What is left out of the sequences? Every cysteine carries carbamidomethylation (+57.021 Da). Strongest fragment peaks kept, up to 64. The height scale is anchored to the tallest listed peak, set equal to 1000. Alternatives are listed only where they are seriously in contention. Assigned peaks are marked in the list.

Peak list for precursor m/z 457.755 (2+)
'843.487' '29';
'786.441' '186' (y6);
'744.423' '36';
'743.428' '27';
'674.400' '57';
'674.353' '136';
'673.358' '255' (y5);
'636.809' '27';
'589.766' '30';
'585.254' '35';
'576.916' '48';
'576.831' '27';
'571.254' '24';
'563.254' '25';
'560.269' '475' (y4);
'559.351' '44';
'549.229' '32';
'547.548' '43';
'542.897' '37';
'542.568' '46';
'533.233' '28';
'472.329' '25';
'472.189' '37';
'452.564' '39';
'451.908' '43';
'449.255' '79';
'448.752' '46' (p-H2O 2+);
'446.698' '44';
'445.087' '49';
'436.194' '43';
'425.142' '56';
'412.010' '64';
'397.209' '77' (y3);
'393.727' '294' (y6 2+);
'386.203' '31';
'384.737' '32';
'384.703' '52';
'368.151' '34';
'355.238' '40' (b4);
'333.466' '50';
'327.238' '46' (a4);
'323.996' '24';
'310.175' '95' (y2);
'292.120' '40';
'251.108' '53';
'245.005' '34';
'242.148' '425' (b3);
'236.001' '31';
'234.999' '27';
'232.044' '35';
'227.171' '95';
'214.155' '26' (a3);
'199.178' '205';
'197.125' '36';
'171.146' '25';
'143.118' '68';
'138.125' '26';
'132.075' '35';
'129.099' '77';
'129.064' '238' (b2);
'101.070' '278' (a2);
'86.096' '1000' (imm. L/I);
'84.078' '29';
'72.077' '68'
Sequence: GALIYSYK
Posterior probability: 0.98
Elemental formula: C44H67N9O12
Monoisotopic mass: 913.4909 Da
Share of listed intensity explained: 60%
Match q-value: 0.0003
Residues whose order the peaks leave open: G1-A2, Y7-K8

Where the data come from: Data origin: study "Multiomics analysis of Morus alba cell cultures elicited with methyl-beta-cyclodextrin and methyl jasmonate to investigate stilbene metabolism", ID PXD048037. Sample: Morus alba. Sample conditions: material: suspension culture cells; extract: total protein, phenol extraction, tryptic digest. The peptides come from proteins digested with trypsin. Instrument: 6550 iFunnel Q-TOF LC/MS; fragmentation: CID.